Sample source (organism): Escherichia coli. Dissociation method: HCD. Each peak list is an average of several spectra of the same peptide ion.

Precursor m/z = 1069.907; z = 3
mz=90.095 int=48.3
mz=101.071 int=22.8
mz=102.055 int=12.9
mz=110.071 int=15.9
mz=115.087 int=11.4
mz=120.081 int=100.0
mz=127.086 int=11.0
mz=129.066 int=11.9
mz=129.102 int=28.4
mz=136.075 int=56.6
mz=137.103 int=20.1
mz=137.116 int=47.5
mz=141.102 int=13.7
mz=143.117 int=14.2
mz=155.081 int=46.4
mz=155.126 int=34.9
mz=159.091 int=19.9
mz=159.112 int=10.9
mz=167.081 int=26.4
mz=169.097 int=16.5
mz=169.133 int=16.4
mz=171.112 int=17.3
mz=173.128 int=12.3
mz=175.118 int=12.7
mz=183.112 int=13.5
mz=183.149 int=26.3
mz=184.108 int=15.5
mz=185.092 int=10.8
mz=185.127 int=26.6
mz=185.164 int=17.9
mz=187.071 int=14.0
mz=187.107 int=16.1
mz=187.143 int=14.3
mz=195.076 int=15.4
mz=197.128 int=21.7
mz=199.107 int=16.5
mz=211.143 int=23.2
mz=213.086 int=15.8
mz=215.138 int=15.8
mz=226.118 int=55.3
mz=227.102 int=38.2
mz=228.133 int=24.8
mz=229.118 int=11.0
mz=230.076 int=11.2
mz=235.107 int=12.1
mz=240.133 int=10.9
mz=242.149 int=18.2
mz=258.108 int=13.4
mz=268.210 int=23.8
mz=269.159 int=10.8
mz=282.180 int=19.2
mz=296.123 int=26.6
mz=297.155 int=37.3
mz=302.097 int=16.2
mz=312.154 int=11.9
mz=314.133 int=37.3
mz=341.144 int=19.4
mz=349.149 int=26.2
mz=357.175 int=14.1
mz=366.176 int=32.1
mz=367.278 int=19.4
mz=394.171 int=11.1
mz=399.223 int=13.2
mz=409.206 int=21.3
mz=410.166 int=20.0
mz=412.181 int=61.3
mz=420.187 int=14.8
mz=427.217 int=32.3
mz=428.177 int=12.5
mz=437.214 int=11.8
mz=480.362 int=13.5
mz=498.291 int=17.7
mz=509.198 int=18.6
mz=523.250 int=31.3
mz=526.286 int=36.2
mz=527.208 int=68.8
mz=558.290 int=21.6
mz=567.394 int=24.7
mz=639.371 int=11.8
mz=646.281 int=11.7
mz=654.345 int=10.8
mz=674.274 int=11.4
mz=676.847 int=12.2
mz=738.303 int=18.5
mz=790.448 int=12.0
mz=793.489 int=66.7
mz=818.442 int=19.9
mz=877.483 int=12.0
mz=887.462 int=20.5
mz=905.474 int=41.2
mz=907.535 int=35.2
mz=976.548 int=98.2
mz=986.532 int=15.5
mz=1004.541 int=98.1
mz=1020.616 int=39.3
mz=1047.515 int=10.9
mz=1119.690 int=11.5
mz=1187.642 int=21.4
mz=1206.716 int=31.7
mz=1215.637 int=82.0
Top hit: LYDR[Label:13C(6)15N(4)]LFSVPNPGAADDFLSVINPESLVIK[Label:13C(6)15N(2)]
Estimated probability: 0.99
Mods: a heavy SILAC label on R4 and a heavy SILAC label on K29
Molecular formula: C135[13C]12H229N29[15N]6O44
Monoisotopic mass: 3206.6982 Da
Bonds covered: 15 of 28
Protein: Glutamine--tRNA ligase (glnS, P00962)
Species: Escherichia coli
Order not fixed by the main ion series: L1-R4, L5-F6, P9-N10, P11-L18, P23-E24
Ions assigned:
ion	m/z
y1	155.126
y2	268.210
y3	367.278
y4	480.362
y5	567.394
y7	793.489
y8	907.535
y9	1020.616
y10	1119.690
y11	1206.716
b4	558.290
b6	818.442
b7	905.474
b8	1004.541
b10	1215.637
y1-H2O	137.116
b5-NH3	654.345
b7-H2O	887.462
b8-H2O	986.532
b12-NH3^2	676.847
a6	790.448
a7	877.483
a8	976.548
a10	1187.642
internal PGA	226.118
internal AAD	258.108
internal PES-H2O	296.123
internal PGAA	297.155
internal ADD	302.097
internal PES	314.133
internal NPE	341.144
internal PNPG	366.176
internal PGAAD	412.181
internal PESL	427.217
internal NPES	428.177
internal PNPGA	437.214
internal PESLV	526.286
internal PGAADD	527.208
internal PESLVI	639.371
immonium E	102.055
immonium F	120.081
immonium Y	136.075